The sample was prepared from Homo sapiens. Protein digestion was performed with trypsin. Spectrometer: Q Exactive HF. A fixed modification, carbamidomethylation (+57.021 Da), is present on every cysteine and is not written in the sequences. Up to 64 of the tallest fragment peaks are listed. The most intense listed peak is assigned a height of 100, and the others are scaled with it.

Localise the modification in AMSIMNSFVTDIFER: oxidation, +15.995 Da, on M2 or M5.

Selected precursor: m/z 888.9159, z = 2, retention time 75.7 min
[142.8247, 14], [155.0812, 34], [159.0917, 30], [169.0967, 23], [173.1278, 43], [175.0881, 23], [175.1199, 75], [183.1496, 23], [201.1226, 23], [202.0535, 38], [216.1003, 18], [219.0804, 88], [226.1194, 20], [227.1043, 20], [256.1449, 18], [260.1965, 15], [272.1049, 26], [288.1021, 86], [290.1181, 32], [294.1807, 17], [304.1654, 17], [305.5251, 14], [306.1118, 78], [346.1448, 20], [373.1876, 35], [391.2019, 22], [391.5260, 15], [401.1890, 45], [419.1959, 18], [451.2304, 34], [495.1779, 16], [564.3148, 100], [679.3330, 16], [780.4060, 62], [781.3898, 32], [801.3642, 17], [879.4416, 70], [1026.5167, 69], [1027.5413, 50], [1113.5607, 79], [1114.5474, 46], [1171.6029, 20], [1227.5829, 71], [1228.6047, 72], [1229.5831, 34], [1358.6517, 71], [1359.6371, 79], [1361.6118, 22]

b2 at 219.0804, b3 at 306.1118 and y11 at 1358.6517 can be matched with the modification on M2, but not with it on M5. M2 is the modified position, so the peptide reads AM[+15.9949]SIMNSFVTDIFER.

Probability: 99%
Fragment annotation: 564.31: y4, 219.08: b2, 288.10: b3-18, 1113.56: y9, 306.11: b3, 175.12: y1, 1358.65: y11, 1227.58: y10, 879.44: y7, 1026.52: y8, 401.19: b4-18, 173.13: internal SI-28, 451.23: y3, 155.08: b2-64, 201.12: internal SI, 391.20: a4, 419.20: b4, 304.17: y2, 679.33: y5